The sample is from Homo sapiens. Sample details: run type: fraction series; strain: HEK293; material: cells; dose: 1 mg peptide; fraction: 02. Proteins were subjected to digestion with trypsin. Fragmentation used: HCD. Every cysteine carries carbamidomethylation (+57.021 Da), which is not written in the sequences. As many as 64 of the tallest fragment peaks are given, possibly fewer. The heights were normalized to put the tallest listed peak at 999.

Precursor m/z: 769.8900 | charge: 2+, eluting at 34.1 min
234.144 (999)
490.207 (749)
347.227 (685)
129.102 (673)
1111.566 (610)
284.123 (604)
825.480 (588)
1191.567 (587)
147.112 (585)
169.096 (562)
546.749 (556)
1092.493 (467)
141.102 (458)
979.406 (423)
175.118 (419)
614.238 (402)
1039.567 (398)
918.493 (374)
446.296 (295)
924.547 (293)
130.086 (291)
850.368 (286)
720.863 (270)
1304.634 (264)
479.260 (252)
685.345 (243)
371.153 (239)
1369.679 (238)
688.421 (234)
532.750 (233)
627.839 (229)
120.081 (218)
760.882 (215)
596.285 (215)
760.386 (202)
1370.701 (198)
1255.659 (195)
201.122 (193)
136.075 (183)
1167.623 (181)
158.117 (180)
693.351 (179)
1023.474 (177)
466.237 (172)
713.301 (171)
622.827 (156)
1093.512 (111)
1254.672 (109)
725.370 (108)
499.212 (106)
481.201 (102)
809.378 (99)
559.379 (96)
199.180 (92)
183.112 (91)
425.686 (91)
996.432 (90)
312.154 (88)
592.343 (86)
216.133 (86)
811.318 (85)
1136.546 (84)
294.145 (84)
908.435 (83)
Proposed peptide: PADSQDVHELVLSK with an M+1 precursor
Posterior probability: 90%
Formula: C66H108N18O24; Monoisotopic mass: 1536.7784 Da; From protein: Structural maintenance of chromosomes flexible hinge domain-containing protein 1 (SMCHD1, A6NHR9); Position in protein: 256-269; Species: Homo sapiens; Neutral mass: 1537.765 Da (M+1 peak)
Explained peaks:
234.14: y2
490.21: b9 2+
347.23: y3
129.10: y1-H2O
284.12: b3
825.48: y7
1191.57: b11
147.11: y1
169.10: b2
546.75: b10 2+
1092.49: b10
141.10: a2
979.41: b9
614.24: b6
1039.57: y9
446.30: y4
924.55: y8
130.09: y1-NH3
850.37: b8
720.86: y13 2+
1304.63: b12
479.26: internal VHEL
685.35: y12 2+
371.15: b4
1369.68: y12
688.42: y6
627.84: y11 2+
760.88: p-NH3 2+
596.29: b11 2+
760.39: p-H2O 2+
201.12: internal LS
1167.62: y10
713.30: b7
1254.67: y11
499.21: b5
481.20: b5-H2O
559.38: y5
183.11: internal LS-H2O
425.69: b8 2+
216.13: y2-H2O